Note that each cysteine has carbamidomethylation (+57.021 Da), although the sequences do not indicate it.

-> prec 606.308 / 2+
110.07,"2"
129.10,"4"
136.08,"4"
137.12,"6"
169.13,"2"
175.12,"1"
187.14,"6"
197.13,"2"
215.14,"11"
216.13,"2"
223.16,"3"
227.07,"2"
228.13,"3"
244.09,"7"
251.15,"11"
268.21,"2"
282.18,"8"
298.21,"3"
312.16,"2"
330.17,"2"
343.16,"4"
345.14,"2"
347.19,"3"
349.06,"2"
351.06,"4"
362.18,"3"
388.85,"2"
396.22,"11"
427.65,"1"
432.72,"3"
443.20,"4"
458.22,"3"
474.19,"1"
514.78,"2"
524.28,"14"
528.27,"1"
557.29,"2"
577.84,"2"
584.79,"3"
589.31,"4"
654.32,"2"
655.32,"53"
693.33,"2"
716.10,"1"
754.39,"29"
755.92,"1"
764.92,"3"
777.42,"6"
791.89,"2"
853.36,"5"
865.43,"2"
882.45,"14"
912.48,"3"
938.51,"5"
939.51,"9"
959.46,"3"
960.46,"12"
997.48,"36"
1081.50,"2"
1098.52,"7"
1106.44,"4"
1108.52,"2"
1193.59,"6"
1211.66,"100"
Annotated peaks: y5 = 655.32, y8 = 997.48, y6 = 754.39, y4 = 524.28, y7 = 882.45, b2 = 215.14, y3 = 396.22, y2 = 282.18, y9 = 1098.52, int(DQ) = 244.09, a2 = 187.14, int(DQV) = 343.16, b4 = 458.22, int(QV) = 228.13, int(TDQ) = 345.14, b5 = 557.29, b3-H2O = 312.16, b3 = 330.17, y7-NH3 = 865.43, y9-NH3 = 1081.50, b2-H2O = 197.13
Potential peptides:
1. LTDQVMQNPR(+10): 0.99
Modifications: a heavy SILAC label on R10; Elemental formula: C43[13C]6H84N12[15N]4O17S; Share of listed intensity explained: 48%; Protein match: Nucleosome assembly protein 1-like 4 (NAP1L4, Q99733); Protein positions: 27-36; Protein's organism: Homo sapiens; Observed mass: 1210.601 Da; Order not shown by the fragments: P9-R10

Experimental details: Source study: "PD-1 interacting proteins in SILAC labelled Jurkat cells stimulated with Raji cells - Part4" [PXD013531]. The biological material was derived from Homo sapiens. Proteins were proteolysed with trypsin. For these measurements the instrument was Orbitrap Fusion Lumos. The peak lists were processed by MaxQuant, which moves fragments of known charge to their 1+ m/z.